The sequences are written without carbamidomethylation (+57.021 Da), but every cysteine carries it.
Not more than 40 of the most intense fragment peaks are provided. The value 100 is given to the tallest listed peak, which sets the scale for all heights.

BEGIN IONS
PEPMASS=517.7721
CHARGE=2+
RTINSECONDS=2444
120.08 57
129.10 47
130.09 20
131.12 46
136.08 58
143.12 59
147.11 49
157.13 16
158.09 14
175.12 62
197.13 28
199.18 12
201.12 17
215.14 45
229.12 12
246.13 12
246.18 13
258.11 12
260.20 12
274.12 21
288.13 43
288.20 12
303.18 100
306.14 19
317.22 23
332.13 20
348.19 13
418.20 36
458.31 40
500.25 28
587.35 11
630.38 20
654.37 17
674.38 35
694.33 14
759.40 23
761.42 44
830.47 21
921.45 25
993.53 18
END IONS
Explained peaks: 129.10 = y1-H2O, 130.09 = y1-NH3, 147.11 = y1, 246.13 = a2, 246.18 = y2, 274.12 = b2, 317.22 = y3, 630.38 = y6, 761.42 = y7, 921.45 = y8
Peptide call: LCMEAIAVK, secure
Formula: C44H79N11O13S2
Calculated monoisotopic mass: 1033.5300 Da
Precursor mass error: -0.4 ppm
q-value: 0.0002
Neutral mass: 1033.530 Da
Order not fixed by the main ion series: E4-I6

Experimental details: Conditions of this sample: organism: Metallosphaera javensis; material: whole cells; treatment: none (host monoculture). The enzyme used for digestion was trypsin. Data were collected with HCD fragmentation on Orbitrap Exploris 480.